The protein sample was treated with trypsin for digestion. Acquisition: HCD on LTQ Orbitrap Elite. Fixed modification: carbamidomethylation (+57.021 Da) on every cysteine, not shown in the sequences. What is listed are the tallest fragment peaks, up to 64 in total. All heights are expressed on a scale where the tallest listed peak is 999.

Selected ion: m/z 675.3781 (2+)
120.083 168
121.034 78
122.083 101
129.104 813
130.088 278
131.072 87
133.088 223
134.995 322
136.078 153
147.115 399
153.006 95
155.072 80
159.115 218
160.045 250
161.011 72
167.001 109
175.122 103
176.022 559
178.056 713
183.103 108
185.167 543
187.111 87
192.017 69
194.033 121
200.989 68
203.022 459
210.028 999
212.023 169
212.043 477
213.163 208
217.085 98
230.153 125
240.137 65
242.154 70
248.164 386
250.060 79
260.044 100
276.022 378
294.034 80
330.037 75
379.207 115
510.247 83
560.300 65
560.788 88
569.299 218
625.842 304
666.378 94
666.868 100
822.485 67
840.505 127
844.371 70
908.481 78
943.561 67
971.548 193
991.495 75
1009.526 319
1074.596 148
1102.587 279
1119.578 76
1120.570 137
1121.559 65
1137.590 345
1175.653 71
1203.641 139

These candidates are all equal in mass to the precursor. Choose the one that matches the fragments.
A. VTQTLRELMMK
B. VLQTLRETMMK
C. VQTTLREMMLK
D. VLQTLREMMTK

D
Matches (b and y ions) = 3 for A, 10 for B, 3 for C and 14 for D.

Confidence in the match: 90%
Explained peaks: 129.10 -> y1-H2O, 185.17 -> a2, 147.12 -> y1, 248.16 -> y2, 1137.59 -> y9, 1009.53 -> y8, 625.84 -> y10²⁺, 1102.59 -> b9, 130.09 -> y1-NH3, 569.30 -> y9²⁺, 213.16 -> b2, 971.55 -> b8, 1074.60 -> a9, 1203.64 -> b10, 1120.57 -> y9-NH3, 840.51 -> b7, 230.15 -> y2-H2O, 379.21 -> y3, 666.87 -> p-NH3²⁺, 560.79 -> y9-NH3²⁺, 510.25 -> y4, 908.48 -> y7, 1119.58 -> y9-H2O